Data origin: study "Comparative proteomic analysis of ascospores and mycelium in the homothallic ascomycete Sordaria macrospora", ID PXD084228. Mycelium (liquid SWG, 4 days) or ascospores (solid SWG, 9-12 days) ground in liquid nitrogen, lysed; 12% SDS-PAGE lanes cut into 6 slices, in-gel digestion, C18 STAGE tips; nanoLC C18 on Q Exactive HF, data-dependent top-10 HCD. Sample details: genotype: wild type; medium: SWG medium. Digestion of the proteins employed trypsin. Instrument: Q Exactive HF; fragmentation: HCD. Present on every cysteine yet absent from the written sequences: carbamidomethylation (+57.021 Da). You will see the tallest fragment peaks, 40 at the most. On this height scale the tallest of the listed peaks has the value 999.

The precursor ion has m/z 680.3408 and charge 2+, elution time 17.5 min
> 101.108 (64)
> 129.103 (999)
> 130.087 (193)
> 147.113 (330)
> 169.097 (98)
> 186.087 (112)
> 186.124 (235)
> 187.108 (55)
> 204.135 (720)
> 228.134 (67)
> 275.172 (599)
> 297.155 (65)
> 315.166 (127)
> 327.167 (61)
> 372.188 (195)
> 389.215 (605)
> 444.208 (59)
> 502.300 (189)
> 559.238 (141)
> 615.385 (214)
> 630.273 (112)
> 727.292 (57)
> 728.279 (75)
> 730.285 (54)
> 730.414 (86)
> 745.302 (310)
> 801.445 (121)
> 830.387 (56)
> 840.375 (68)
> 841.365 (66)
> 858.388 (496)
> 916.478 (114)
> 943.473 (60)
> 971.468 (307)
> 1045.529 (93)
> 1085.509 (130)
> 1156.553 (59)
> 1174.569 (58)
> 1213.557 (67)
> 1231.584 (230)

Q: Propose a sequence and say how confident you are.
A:
1. KGEEDADLINAGK, probability 99%

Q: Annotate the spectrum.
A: 101.108 -> a1, 129.103 -> y1-H2O, 130.087 -> y1-NH3, 147.113 -> y1, 169.097 -> b2-NH3, 186.087 -> internal-NA, 186.124 -> b2, 187.108 -> y2-NH3, 204.135 -> y2, 228.134 -> internal-IN, 275.172 -> y3, 297.155 -> b3-H2O, 315.166 -> b3, 372.188 -> y4-NH3, 389.215 -> y4, 444.208 -> b4, 502.300 -> y5, 559.238 -> b5, 615.385 -> y6, 630.273 -> b6, 727.292 -> b7-H2O, 728.279 -> b7-NH3, 730.414 -> y7, 745.302 -> b7, 801.445 -> y8, 830.387 -> a8, 840.375 -> b8-H2O, 841.365 -> b8-NH3, 858.388 -> b8, 916.478 -> y9, 943.473 -> a9, 971.468 -> b9, 1045.529 -> y10, 1085.509 -> b10, 1156.553 -> b11, 1174.569 -> y11, 1213.557 -> b12, 1231.584 -> y12